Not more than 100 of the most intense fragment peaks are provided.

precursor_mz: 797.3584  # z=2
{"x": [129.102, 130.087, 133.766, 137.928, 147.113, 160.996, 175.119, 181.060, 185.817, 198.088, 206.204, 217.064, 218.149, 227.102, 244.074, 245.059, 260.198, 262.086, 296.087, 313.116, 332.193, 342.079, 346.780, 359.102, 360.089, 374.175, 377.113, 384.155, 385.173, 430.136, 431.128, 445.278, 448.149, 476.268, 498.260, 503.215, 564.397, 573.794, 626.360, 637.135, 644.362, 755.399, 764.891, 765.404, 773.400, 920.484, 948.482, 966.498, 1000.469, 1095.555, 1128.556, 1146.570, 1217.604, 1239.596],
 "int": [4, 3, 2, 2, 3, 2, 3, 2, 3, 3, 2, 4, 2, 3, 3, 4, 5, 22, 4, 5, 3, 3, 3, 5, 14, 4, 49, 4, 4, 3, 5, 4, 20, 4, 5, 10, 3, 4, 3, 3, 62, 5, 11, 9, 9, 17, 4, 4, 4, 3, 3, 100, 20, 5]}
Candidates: {"M[+15.9949]NDAPEFEPASELK": 0.99}
PTMs: oxidation on M1
Formula: C68H104N16O26S
Calculated mass: 1592.7028 Da
Mass error: -0.4 ppm
Explained intensity: 80%
Cleavages seen: 9 of 13
Order taken from the database: M1-N2, P5-E6, P9-A10, S11-E12
Explained peaks: 1146.570 y(10); 644.362 y(6); 377.113 b(3); 262.086 b(2); 448.149 b(4); 1217.604 y(11); 920.484 y(8); 360.089 b(3)-NH3; 503.215 int(PEFE); 773.400 y(7); 359.102 b(3)-H2O; 313.116 b(3)-CH4SO; 260.198 y(2); 431.128 b(4)-NH3; 755.399 y(7)-H2O; 385.173 int(EPAS); 245.059 b(2)-NH3; 573.794 y(10)++; 476.268 y(4); 129.102 y(1)-H2O; 147.113 y(1); 626.360 y(6)-H2O; 1128.556 y(10)-H2O; 227.102 int(PE); 430.136 b(4)-H2O; 130.087 y(1)-NH3; 198.088 b(2)-CH4SO; 244.074 b(2)-H2O

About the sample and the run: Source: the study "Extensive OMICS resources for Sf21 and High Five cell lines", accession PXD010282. The study's record names Spodoptera frugiperda and Trichoplusia ni. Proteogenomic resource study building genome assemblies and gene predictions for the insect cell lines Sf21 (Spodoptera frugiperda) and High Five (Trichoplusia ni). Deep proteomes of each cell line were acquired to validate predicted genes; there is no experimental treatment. Sample details: strain: High Five; material: cells; extract: tryptic peptides, high pH reversed-phase prefractionated; method: MaxQuant Andromeda peak list, HCD FTMS. The enzyme used for digestion was trypsin. Fragment m/z values are singly charged equivalents where a charge could be assigned, and as recorded otherwise.